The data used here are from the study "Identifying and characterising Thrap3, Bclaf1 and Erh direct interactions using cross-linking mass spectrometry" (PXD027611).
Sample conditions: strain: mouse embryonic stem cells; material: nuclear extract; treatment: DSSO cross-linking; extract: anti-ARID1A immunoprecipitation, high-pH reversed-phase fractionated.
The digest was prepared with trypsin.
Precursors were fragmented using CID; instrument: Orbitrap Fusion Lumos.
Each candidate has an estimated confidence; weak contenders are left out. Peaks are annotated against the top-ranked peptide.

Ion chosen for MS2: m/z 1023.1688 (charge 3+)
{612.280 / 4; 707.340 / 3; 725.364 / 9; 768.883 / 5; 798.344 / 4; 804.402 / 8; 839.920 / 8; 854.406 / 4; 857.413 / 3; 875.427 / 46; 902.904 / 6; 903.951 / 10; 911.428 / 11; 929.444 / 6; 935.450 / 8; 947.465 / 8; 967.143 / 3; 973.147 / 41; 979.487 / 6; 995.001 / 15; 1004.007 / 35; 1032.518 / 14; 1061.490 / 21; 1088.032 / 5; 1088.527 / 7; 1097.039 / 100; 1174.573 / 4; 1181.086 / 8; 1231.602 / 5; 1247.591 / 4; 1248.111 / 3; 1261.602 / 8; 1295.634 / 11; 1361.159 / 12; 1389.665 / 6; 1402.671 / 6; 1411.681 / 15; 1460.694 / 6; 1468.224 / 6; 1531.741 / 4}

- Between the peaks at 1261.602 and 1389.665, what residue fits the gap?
  The residue mass of glutamine (Q) is 128.059, which matches the gap of 128.063.

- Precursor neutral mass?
  3066.485 Da, the result of (m/z minus 1.00728) times 3.

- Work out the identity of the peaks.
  {"707.340": "y6", "875.427": "y8 +PA", "1061.490": "y10 +GE", "1174.573": "y11 +L", "1261.602": "y12 +S", "1389.665": "y13 +Q", "1460.694": "y14 +A", "1531.741": "y15 +A", "768.883": "b15^2", "804.402": "b16^2 +A", "839.920": "b17^2 +A", "903.951": "b18^2 +Q", "947.465": "b19^2 +S", "1004.007": "b20^2 +L", "1032.518": "b21^2 +G", "1097.039": "b22^2 +E", "1181.086": "b24^2 +PA", "1231.602": "b25^2 +T", "1361.159": "b27^2 +QM", "1411.681": "b28^2 +T", "1468.224": "b29^2 +L", "857.413": "y8-H2O", "995.001": "b20-H2O^2", "1088.032": "b22-H2O^2", "1088.527": "b22-NH3^2", "1402.671": "b28-H2O^2"}

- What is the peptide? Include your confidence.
  FNQAIAHPGEMVGALAAQSLGEPATQMTLN, 0.99

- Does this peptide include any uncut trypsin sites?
  No site was missed.

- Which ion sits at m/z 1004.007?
  m/z: 1004.007 | Ion: b20^2 | Description: the first 20 residues (FNQAIAHPGEMVGALAAQSL), charge 2+

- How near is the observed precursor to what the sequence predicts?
  Compared with the calculated m/z (1023.1707), the error amounts to -1.9 ppm.